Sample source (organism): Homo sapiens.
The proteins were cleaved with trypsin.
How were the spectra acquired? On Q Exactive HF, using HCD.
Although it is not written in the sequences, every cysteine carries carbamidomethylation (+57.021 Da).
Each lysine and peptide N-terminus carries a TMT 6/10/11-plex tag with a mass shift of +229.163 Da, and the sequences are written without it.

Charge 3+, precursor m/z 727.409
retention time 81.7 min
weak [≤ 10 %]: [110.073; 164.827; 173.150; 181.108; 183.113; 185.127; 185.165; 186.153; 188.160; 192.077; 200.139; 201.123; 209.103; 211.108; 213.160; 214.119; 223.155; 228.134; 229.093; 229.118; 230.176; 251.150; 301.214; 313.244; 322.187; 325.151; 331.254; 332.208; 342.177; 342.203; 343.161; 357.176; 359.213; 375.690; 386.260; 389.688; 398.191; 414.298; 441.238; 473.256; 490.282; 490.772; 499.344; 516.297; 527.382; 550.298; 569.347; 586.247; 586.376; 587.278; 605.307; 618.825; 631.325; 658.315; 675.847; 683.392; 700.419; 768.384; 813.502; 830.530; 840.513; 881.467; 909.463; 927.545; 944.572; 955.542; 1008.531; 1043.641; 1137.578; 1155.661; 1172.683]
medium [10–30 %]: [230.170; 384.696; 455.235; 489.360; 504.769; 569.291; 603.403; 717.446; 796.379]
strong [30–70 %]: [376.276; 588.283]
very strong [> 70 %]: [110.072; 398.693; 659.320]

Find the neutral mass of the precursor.
2179.205 Da [(m/z − 1.00728) × 3].

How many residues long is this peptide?
Number of residues: 15.

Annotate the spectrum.
376.276 [y1], 489.360 [y2], 603.403 [y3], 717.446 [y4], 830.530 [y5], 944.572 [y6], 1043.641 [y7], 1172.683 [y8], 359.213 [b1], 473.256 [b2], 588.283 [b3], 659.320 [b4], 796.379 [b5], 398.693 [b5++], 909.463 [b6], 455.235 [b6++], 1008.531 [b7], 504.769 [b7++], 1137.578 [b8], 569.291 [b8++], 618.825 [b9++], 675.847 [b10++], 586.376 [y3-NH3], 700.419 [y4-NH3], 813.502 [y5-NH3], 927.545 [y6-NH3], 1155.661 [y8-NH3], 389.688 [b5-H2O++], 631.325 [a4], 768.384 [a5], 881.467 [a6], 181.108 [int(AH-CO)], 185.165 [int(LV-CO)], 200.139 [int(NL-CO)], 201.123 [int(VE-CO)], 209.103 [int(AH)], 211.108 [int(VE-H2O)], 213.160 [int(LV)], 214.119 [int(VN)], 223.155 [int(HL-CO)], 228.134 [int(NL)], 229.093 [int(NN)], 229.118 [int(VE)], 251.150 [int(HL)], 322.187 [int(AHL)], 325.151 [int(EVN-H2O)], 342.177 [int(NLN)], 342.203 [int(LVE)], 343.161 [int(EVN)], 110.072 [Imm-H], 230.170 [whole tag]

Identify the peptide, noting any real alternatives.
1. ENDAHLVEVNLNNIK - confident, 99%